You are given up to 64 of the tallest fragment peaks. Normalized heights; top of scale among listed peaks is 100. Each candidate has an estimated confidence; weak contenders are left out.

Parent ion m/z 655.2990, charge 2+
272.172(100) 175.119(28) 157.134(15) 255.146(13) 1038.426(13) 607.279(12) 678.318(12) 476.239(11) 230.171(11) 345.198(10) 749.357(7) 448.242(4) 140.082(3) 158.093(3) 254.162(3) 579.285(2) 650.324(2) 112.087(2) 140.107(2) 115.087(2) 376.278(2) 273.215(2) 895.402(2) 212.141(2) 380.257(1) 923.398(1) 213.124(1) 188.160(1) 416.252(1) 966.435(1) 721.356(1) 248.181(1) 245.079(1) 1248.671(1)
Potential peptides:
* [TMT6plex]-N[Deamidated]MMAAC[Propionamide]DPR - firm
Molecular formula: C49[13C]4H89N14[15N]O17S3; Monoisotopic mass: 1308.5828 Da; Mass error: +0.5 ppm; Matched intensity: 86%; Bond coverage: 8 of 8; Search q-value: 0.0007; Observed mass: 1308.583 Da
Ion assignments:
| m/z | ion |
|---|---|
| 272.172 | y2 |
| 175.119 | y1 |
| 255.146 | y2-17 |
| 1038.426 | b7 |
| 607.279 | b3 |
| 678.318 | b4 |
| 476.239 | b2 |
| 230.171 | cleaved tag |
| 345.198 | b1 |
| 749.357 | b5 |
| 448.242 | a2 |
| 158.093 | y1-17 |
| 254.162 | y2-18 |
| 579.285 | a3 |
| 650.324 | a4 |
| 112.087 | immonium R-17 |
| 895.402 | a6 |
| 923.398 | b6 |
| 721.356 | a5 |

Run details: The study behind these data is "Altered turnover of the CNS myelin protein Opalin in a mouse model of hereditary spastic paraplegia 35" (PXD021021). The specimen is from Mus musculus. The study asks how loss of fatty acid 2-hydroxylase (FA2H), the cause of spastic paraplegia 35, changes the protein make-up of central nervous system myelin. Brain myelin from wild-type and FA2H knockout mice aged 6, 13 and 17 months was compared by TMT-labelled quantitative proteomics. Digestion enzyme: trypsin. The measurements were made on LTQ Orbitrap Velos. The software merged each recognised isotope cluster into one peak at charge 1.